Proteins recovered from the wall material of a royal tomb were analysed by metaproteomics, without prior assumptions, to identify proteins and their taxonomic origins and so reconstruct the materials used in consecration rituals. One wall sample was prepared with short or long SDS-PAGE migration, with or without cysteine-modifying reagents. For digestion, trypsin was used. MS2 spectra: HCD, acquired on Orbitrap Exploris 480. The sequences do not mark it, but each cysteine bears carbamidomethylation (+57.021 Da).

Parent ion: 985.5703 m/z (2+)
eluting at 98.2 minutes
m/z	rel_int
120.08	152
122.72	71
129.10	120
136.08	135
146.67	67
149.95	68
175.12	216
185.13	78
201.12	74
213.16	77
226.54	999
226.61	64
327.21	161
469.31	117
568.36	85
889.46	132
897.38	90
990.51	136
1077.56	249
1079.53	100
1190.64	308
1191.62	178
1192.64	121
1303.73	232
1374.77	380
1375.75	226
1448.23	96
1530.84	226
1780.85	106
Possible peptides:
1) VLGGLGVAIISTSQGLLTDR 99%
Modified residues: none | Elemental formula: C86H152N24O28 | Intensity explained: 45% | Bond coverage: 10 of 19 | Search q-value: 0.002 | Precursor neutral mass: 1969.126 Da | Order not shown by the fragments: V1-L2, G6-V7, S13-D19
Assignments:
m/z 175.12: y1
m/z 185.13: AI internal
m/z 201.12: IS internal
m/z 213.16: b2
m/z 327.21: b4
m/z 889.46: y8
m/z 990.51: y9
m/z 1077.56: y10
m/z 1190.64: y11
m/z 1303.73: y12
m/z 1374.77: y13
m/z 1530.84: y15